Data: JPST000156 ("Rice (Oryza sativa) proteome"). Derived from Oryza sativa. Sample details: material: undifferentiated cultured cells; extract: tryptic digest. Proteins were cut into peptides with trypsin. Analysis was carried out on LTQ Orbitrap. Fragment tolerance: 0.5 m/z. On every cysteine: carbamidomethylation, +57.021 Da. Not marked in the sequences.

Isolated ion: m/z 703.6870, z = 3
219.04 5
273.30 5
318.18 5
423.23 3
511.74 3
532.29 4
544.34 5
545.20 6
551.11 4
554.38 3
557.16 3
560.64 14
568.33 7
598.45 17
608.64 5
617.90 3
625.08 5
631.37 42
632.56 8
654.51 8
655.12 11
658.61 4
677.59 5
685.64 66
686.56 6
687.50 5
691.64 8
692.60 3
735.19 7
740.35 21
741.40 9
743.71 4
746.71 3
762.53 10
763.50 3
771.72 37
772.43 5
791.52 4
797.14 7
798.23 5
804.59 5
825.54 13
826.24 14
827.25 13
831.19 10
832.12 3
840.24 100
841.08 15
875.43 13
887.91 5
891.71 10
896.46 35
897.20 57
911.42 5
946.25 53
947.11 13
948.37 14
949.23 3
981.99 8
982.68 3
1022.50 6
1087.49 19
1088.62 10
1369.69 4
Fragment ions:
| m/z | ion |
|---|---|
| 219.04 | b2 |
| 318.18 | b3 |
| 511.74 | b10++ |
| 544.34 | y9++ |
| 560.64 | b11++ or y15+++ |
| 568.33 | b5 |
| 617.90 | b12++ |
| 631.37 | y17+++ |
| 655.12 | b18+++ or y18+++ |
| 685.64 | y12++ |
| 740.35 | b7 |
| 741.40 | b7 iso1 |
| 762.53 | y6 or y14-H2O++ |
| 771.72 | y14++ |
| 791.52 | b15++ |
| 831.19 | y15-H2O++ or y15-NH3++ |
| 840.24 | y15++ |
| 875.43 | y7 |
| 896.46 | y16++ |
| 946.25 | y17++ |
| 981.99 | b18++ or y18++ |
| 1022.50 | b10 |
| 1087.49 | y9 |
| 1088.62 | y9 iso1 |
| 1369.69 | y12 |
Candidate sequences:
1) FAVIHGDGPKPDISFYSMK (0.99)
Modified residues: none; Molecular formula: C98H145N23O27S; Monoisotopic mass: 2108.0401 Da; Precursor mass error: -0.4 ppm; Backbone bonds with an ion: 8 of 18; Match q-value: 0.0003; Neutral mass: 2108.039 Da; Stretches of unproven order: F1-A2, G6-D7, G8-K10, P11-D12, I13-F15, Y16-K19